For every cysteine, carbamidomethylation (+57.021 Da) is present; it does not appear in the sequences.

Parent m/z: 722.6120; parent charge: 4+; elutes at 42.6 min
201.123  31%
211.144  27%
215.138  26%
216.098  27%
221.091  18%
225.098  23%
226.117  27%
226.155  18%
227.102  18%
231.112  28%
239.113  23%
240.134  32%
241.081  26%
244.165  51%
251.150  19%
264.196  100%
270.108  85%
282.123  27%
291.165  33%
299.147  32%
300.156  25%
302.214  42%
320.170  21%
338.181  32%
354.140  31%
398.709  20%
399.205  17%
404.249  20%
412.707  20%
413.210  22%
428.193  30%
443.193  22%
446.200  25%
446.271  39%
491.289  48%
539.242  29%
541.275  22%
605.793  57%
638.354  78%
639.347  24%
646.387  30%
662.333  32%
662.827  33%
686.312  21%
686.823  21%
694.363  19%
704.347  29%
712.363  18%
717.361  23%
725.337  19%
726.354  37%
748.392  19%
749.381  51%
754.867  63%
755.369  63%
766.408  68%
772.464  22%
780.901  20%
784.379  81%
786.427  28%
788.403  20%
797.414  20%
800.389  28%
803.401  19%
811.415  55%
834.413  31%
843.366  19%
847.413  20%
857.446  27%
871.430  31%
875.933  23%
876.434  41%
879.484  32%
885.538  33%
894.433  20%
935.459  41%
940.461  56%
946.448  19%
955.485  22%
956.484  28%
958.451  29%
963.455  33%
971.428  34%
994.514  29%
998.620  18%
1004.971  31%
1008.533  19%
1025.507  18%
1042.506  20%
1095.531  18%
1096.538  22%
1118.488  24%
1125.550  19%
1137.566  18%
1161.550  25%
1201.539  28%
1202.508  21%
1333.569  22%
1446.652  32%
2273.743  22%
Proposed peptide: SHELHLNNHQIQGLEEELQFSLGSK, very strong
Error: -2.5 ppm
Matched intensity: 32%
Bond coverage: 16 of 24
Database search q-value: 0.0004
Fragment matches:
291.165	y(3)
404.249	y(4)
491.289	y(5)
638.354	y(6)
766.408	y(7)
879.484	y(8)
1008.533	y(9)
1137.566	y(10)
225.098	b(2)
354.140	b(3)
717.361	b(6)
605.793	b(10)^2
662.333	b(11)^2
726.354	b(12)^2
754.867	b(13)^2
811.415	b(14)^2
541.275	b(14)^3
875.933	b(15)^2
940.461	b(16)^2
1004.971	b(17)^2
1125.550	b(19)^2
748.392	y(7)-H2O
749.381	y(7)-NH3
300.156	int(GLE)
755.369	b(13)^2 iso1
876.434	b(15)^2 iso1

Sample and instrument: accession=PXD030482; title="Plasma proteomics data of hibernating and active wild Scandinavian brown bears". The sample was prepared from Ursus arctos arctos. Sample details: material: blood plasma (EDTA); extract: 50K MWCO filter permeate. Enzyme used for proteolysis: trypsin. MS2 spectra: HCD, acquired on Q Exactive HF.